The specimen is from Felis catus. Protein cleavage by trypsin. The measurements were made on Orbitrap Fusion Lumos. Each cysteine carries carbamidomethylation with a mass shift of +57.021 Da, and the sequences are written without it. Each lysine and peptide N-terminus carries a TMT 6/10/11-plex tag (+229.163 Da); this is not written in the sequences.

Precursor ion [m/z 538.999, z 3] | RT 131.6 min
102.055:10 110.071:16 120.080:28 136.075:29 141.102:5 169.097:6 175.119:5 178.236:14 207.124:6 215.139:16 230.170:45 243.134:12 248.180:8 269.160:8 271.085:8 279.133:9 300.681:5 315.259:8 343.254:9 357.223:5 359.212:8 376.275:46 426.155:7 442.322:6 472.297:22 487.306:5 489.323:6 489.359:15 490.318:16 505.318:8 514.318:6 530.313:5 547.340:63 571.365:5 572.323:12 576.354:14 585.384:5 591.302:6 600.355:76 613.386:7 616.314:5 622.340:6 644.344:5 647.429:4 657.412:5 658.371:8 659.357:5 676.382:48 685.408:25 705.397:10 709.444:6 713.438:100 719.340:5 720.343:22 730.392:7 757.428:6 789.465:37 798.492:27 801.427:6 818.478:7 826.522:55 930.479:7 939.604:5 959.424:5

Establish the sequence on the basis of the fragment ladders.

With a charge of 3+, the precursor at m/z 538.999 amounts to 1613.975 Da as a neutral molecule.

y ions, from the C-terminus, starting at water plus a proton (19.018):
y1 376.275: +357.257 = K(+229.16)
y2 490.318: +114.043 = N
y3 547.340: +57.022 = G
y4 676.382: +129.042 = E
y5 789.465: +113.083 = L/I
From the final y ion to the whole peptide (MH+): 825.52 = residues left unassigned

b ladder as read from the N-terminus, with a proton (1.007) as the base:
b1 343.254: +342.247 = L/I with the terminal +229.16
b2 472.297: +129.043 = E
b3 600.355: +128.058 = Q
b4 713.438: +113.083 = L/I
b5 826.522: +113.084 = L/I
b6 939.604: +113.082 = L/I

The assignment is LEQLILEGNK, and calculation gives its mass as 1613.976 Da. Telling L from I takes more than these masses.

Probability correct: 0.99
Assignments: {"102.055": "Imm-E", "215.139": "int LE-CO", "230.170": "intact tag", "243.134": "int LE", "315.259": "a1", "343.254": "b1", "376.275": "y1", "472.297": "b2", "490.318": "y2", "530.313": "y3-NH3", "547.340": "y3", "600.355": "b3", "658.371": "y4-H2O", "659.357": "y4-NH3", "676.382": "y4", "713.438": "b4", "789.465": "y5", "826.522": "b5", "939.604": "b6"}